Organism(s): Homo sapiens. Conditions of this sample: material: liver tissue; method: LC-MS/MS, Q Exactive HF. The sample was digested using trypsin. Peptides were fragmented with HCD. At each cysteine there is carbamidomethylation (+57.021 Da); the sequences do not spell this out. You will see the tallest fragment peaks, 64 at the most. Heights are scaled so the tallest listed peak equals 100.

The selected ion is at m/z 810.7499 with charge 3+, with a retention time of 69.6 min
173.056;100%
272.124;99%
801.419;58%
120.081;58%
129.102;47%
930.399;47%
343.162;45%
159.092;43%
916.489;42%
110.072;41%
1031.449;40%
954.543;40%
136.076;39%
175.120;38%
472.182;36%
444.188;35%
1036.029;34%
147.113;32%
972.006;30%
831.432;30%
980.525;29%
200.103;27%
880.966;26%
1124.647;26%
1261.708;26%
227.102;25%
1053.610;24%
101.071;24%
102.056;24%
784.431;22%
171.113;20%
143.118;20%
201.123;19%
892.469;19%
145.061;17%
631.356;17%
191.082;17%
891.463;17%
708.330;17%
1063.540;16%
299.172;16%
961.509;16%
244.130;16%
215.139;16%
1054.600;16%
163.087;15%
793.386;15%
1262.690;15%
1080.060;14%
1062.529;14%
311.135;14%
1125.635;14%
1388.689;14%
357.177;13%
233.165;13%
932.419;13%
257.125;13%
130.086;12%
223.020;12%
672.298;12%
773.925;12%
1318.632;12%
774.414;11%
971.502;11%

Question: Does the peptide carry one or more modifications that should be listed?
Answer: Reportable modification: yes; carbamylation on the N-terminus.

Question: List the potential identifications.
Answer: (carb)-EVAQQAVDADVHAVGISTLAAGHK - high

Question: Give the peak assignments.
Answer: Imm-Q (101.071), Imm-E (102.056), Imm-H (110.072), y1-H2O (129.102), y1-NH3 (130.086), internal-VA-CO (143.118), a1 (145.061), y1 (147.113), internal-VA (171.113), b1 (173.056), internal-AQ (200.103), internal-IS (201.123), internal-TL (215.139), a2 (244.130), internal-QQ (257.125), b2 (272.124), internal-VAQ (299.172), b3 (343.162), internal-AVDA (357.177), y13²⁺ (631.356), y16²⁺ (773.925), y8 (784.431), y17²⁺ (831.432), y18²⁺ (880.966), y19²⁺ (916.489), y10 (954.543), y20-H2O²⁺ (971.502), y20-NH3²⁺ (972.006), y20²⁺ (980.525), y21-NH3²⁺ (1036.029), y11 (1053.610), y22²⁺ (1080.060), y12 (1124.647), y13 (1261.708)